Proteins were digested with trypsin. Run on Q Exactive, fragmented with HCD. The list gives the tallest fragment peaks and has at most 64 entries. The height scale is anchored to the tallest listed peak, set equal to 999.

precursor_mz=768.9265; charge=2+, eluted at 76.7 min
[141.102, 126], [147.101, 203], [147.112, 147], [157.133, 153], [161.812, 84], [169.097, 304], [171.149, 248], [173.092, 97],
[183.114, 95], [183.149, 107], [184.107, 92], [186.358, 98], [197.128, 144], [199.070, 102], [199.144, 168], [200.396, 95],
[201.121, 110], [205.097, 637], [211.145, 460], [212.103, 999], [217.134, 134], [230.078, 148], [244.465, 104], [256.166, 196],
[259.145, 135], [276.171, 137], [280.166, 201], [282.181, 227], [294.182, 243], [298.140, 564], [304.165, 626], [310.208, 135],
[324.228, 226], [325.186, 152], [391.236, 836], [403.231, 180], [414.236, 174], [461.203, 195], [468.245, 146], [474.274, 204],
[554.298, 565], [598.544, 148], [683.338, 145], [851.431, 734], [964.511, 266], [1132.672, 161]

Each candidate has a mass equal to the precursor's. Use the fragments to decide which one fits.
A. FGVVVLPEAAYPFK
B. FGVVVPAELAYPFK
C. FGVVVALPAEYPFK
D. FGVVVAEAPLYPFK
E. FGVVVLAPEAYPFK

Option: C; peptide: FGVVVALPAEYPFK. Count the b and y ions that match: 7 for A, 7 for B, 10 for C, 8 for D and 8 for E.

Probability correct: 0.99
Fragment assignments:
- 147.112: y1
- 294.182: y2
- 391.236: y3
- 554.298: y4
- 683.338: y5
- 851.431: y7
- 964.511: y8
- 205.097: b2
- 304.165: b3
- 403.231: b4
- 276.171: a3
- 256.166: internal GVV
- 282.181: internal ALP
- 298.140: internal PAE
- 461.203: internal PAEY